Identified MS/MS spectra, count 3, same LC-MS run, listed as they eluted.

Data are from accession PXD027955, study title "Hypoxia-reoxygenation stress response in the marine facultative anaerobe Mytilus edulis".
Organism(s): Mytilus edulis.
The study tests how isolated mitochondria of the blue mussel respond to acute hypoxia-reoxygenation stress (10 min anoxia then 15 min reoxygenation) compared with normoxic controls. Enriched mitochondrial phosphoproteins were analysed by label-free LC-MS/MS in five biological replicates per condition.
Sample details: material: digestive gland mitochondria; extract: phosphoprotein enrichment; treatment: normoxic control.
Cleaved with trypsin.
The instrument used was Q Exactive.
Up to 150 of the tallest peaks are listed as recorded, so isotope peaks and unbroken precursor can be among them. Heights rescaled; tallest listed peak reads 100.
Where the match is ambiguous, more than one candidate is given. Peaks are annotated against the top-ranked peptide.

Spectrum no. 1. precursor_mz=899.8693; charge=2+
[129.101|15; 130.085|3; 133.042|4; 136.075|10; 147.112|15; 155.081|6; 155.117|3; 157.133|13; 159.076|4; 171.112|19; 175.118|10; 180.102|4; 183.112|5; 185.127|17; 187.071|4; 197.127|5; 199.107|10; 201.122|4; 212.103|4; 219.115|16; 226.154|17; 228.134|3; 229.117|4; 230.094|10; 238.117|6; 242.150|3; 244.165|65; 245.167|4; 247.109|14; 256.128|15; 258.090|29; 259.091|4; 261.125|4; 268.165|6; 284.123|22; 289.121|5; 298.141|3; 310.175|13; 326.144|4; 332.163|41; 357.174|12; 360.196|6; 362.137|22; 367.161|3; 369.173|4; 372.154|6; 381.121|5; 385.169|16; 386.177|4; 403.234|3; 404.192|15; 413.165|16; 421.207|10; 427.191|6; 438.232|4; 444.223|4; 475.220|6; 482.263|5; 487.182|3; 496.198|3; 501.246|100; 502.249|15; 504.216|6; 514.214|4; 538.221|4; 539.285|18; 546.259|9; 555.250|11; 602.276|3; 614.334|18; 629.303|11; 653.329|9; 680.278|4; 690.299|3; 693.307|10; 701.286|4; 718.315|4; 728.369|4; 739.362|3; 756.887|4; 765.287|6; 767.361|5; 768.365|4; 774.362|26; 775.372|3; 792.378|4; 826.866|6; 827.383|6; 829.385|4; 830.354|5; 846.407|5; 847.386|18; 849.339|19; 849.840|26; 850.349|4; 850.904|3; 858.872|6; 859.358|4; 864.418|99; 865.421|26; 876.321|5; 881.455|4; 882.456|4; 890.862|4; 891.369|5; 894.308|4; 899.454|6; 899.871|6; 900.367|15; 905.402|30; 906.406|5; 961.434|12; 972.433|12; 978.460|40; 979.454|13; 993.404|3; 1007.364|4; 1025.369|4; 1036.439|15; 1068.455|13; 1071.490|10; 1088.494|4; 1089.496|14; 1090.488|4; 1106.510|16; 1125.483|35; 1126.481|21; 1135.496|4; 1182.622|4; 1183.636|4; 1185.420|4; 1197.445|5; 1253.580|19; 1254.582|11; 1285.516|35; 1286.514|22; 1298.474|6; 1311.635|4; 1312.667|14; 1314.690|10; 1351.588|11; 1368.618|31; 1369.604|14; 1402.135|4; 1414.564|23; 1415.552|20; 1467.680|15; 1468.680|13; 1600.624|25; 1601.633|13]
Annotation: y7-H2O+ at 774.362, y9+ at 1036.439, y6-CH4SO+ at 629.303, y6+ at 693.307, y1+ at 175.118, b3-NH3+ at 372.154, y3+ at 360.196, parent++ at 899.871, y4+ at 475.220, b4+ at 504.216, parent-H2O++ isotope at 891.369, parent-H2O++ at 890.862, y7+ at 792.378, Imm-C(cam) at 133.042, y10+ at 1135.496, y7-CH4SO+ at 728.369, b8+ at 1007.364, y7-H2O+ isotope at 775.372, b4-NH3+ at 487.182, b2+ at 242.150
Top hit: QLM[Oxidation]DC[Carbamidomethyl]VDEVAM[Oxidation]DANR
Conf.: 90%
Calculated mass: 1797.7332 Da
Mass error: -5.1 ppm
Residues whose order the peaks leave open: Q1-L2, M3-D4, D7-E8, A10-M11, A13-N14

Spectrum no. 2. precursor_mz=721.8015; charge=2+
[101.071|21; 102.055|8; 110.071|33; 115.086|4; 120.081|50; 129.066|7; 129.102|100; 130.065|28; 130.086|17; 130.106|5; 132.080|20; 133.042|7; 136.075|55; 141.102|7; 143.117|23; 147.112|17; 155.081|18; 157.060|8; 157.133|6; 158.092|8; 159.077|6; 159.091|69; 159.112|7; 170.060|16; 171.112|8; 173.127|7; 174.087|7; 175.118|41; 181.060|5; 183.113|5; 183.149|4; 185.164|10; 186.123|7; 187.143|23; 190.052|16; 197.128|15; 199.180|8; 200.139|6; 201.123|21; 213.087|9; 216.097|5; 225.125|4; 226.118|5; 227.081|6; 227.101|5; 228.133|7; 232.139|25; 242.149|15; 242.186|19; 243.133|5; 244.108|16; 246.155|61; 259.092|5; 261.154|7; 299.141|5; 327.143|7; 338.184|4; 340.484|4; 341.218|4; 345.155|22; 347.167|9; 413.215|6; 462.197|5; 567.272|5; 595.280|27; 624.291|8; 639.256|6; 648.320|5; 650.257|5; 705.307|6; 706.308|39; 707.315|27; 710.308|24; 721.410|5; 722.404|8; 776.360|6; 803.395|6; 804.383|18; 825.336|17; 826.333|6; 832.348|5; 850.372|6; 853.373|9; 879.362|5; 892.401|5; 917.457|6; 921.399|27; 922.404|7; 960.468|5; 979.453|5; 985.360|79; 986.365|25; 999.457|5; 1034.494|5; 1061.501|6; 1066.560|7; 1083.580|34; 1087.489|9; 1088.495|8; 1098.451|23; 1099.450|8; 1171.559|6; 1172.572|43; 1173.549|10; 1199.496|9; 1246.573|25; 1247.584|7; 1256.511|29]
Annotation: y8+ at 985.360, Imm-W at 159.091, y2+ at 246.155, Imm-F at 120.081, y1+ at 175.118, y11+ at 1256.511, y5+ at 595.280, y8+ isotope at 986.365, y6+ at 710.308, y9+ at 1098.451, b3+ at 345.155, y7+ at 825.336, b2+ at 244.108, y10+ at 1199.496, y9+ isotope at 1099.450, y1-NH3+ at 158.092, Imm-C(cam) at 133.042, b3-H2O+ at 327.143, y7+ isotope at 826.333
Top hit: WGTIC[Carbamidomethyl]DDSFDAR
Conf.: 99%
Calculated mass: 1441.5932 Da
Mass error: -3.3 ppm
Residues whose order the peaks leave open: S8-D10

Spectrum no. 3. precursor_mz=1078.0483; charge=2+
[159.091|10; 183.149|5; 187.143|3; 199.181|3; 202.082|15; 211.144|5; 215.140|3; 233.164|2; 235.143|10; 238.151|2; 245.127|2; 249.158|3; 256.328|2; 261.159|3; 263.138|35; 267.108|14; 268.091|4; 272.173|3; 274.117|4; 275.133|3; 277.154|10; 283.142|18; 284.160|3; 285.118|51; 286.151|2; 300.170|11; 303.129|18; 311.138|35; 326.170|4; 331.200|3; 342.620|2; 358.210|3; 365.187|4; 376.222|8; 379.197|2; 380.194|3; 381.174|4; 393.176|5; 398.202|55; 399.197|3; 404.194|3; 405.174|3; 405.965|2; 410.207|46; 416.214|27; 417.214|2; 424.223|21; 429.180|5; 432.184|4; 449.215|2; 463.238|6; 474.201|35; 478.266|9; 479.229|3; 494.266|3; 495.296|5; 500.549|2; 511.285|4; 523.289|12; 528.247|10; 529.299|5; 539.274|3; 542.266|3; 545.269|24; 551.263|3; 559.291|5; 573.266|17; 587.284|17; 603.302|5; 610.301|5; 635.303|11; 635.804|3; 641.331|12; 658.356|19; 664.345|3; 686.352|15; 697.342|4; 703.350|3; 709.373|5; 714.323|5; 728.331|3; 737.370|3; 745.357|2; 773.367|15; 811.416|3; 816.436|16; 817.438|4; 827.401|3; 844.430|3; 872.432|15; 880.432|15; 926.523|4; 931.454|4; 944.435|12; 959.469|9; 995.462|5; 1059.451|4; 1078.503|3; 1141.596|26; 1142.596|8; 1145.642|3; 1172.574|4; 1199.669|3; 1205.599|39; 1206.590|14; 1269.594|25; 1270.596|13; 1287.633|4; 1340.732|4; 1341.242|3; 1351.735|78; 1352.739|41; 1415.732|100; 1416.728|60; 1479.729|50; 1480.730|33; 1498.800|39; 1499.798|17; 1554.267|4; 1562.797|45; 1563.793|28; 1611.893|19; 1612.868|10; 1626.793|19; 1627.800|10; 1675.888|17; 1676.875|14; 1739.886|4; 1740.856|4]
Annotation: y12-CH4SO+ at 1415.732, y12-CH4SO+ isotope at 1416.728, b4-H2O+ at 398.202, b3-H2O+ at 285.118, y12+ at 1479.729, y13-CH4SO+ at 1562.797, y10-CH4SO+ at 1205.599, y12+ isotope at 1480.730, y13-CH4SO+ isotope at 1563.793, b4+ at 416.214, y10+ at 1269.594, b6-H2O+ at 658.356, y13+ at 1626.793, b3+ at 303.129, y14-CH4SO+ at 1675.888, b2+ at 202.082, y7-CH4SO+ at 880.432, y10+ isotope at 1270.596, y7+ at 944.435, y10++ at 635.303, y13+ isotope at 1627.800, y8-CH4SO+ at 995.462, b5+ at 529.299, y10-CH4SO++ at 603.302, b5-H2O+ at 511.285, internal-PID at 326.170, y14+ at 1739.886, y8+ at 1059.451, internal-IFP at 358.210, y10++ isotope at 635.804, a3+ at 275.133, b4+ isotope at 417.214
Top hit: NSTIIFPLPIDLM[Oxidation]QSFM[Oxidation]R
Conf.: 90%
Calculated mass: 2154.0853 Da
Mass error: -1.5 ppm
Residues whose order the peaks leave open: N1-S2, P7-L8, P9-I10, L12-R18